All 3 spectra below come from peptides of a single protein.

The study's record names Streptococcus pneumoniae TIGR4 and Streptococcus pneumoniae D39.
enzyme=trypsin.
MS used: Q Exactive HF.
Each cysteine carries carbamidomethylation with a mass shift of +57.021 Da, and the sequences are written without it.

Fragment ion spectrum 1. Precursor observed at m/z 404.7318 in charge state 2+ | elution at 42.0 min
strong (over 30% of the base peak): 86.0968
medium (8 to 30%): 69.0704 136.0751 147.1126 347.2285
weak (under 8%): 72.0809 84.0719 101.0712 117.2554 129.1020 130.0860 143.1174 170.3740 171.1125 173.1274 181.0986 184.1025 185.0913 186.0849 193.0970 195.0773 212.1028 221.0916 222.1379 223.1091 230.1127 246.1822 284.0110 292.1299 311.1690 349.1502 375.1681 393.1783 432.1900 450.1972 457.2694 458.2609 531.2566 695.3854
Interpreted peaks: V immonium = 72.0809 | L/I immonium = 86.0968 | Q immonium = 101.0712 | y1-H2O = 129.1020 | y1-NH3 = 130.0860 | Y immonium = 136.0751 | a2 = 143.1174 | y1 = 147.1126 | b2 = 171.1125 | internal GY-CO = 193.0970 | internal QT-H2O = 212.1028 | internal GY = 221.0916 | internal QT = 230.1127 | y2 = 246.1822 | internal YQ = 292.1299 | y5-NH3 2+ = 311.1690 | y3 = 347.2285 | internal GYQ = 349.1502 | internal YQT-H2O = 375.1681 | internal YQT = 393.1783 | internal GYQT = 450.1972 | y4-NH3 = 458.2609
Assignment: IGYQTVK (98%)

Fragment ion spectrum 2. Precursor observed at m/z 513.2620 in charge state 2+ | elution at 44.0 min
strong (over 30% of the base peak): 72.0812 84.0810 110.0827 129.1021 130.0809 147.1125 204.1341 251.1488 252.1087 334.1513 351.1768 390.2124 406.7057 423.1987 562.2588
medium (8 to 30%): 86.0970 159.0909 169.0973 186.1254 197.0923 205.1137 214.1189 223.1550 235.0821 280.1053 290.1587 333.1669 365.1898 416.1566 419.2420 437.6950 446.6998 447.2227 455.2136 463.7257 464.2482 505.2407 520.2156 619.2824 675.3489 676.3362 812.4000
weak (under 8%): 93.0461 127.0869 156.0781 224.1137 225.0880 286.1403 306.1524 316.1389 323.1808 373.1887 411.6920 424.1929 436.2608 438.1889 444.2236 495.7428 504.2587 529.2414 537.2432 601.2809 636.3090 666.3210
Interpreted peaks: V immonium = 72.0812 | K-NH3 immonium = 84.0810 | L/I immonium = 86.0970 | y1-H2O = 129.1021 | y1 = 147.1125 | W immonium = 159.0909 | a2 = 186.1254 | b2-NH3 = 197.0923 | y2 = 204.1341 | b2 = 214.1189 | internal HL-CO = 223.1550 | internal NH-CO = 224.1137 | internal HL = 251.1488 | internal NH = 252.1087 | internal LGD = 286.1403 | a3 = 323.1808 | b3-H2O = 333.1669 | b3-NH3 = 334.1513 | b3 = 351.1768 | internal NHL = 365.1898 | y3-NH3 = 373.1887 | y3 = 390.2124 | y7 2+ = 406.7057 | b7 2+ = 411.6920 | internal GDWG = 416.1566 | internal HLGD = 423.1987 | y8-NH3 2+ = 455.2136 | y8 2+ = 463.7257 | parent-H2O 2+ = 504.2587 | y4 = 505.2407 | y5 = 562.2588 | b6-NH3 = 619.2824 | b6 = 636.3090 | y6 = 675.3489 | y7 = 812.4000
Assignment: VNHLGDWGK (99%)

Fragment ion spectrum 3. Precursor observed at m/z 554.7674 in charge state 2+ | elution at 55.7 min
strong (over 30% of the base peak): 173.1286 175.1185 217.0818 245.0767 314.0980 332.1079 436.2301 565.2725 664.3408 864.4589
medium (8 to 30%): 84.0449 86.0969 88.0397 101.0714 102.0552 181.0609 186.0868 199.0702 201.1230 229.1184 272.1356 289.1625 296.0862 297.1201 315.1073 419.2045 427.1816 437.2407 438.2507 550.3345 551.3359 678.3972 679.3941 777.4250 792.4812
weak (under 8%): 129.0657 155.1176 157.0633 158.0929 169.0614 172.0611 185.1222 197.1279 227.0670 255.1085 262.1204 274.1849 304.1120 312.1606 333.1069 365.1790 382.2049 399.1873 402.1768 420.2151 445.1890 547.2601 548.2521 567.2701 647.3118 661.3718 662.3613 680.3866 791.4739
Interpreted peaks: E-H2O immonium = 84.0449 | L/I immonium = 86.0969 | a1 = 88.0397 | E immonium = 102.0552 | y1-NH3 = 158.0929 | internal SL-CO = 173.1286 | y1 = 175.1185 | internal SL = 201.1230 | a2 = 217.0818 | b2-H2O = 227.0670 | internal VE = 229.1184 | b2 = 245.0767 | internal FN = 262.1204 | y2-NH3 = 272.1356 | y2 = 289.1625 | a3 = 304.1120 | b3-H2O = 314.0980 | b3 = 332.1079 | y3-NH3 = 419.2045 | b4-H2O = 427.1816 | y3 = 436.2301 | b4 = 445.1890 | y4-H2O = 547.2601 | y4 = 565.2725 | y5-NH3 = 647.3118 | y5 = 664.3408 | y6 = 777.4250 | y7 = 864.4589
Assignment: DESLVEFNR (99%)

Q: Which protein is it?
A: Arginine--tRNA ligase (argS, Q04I94, Streptococcus pneumoniae).

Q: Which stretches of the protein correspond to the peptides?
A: IGYQTVK (148-154), VNHLGDWGK (155-163), DESLVEFNR (233-241).

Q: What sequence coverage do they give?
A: 25/563 residues (4%).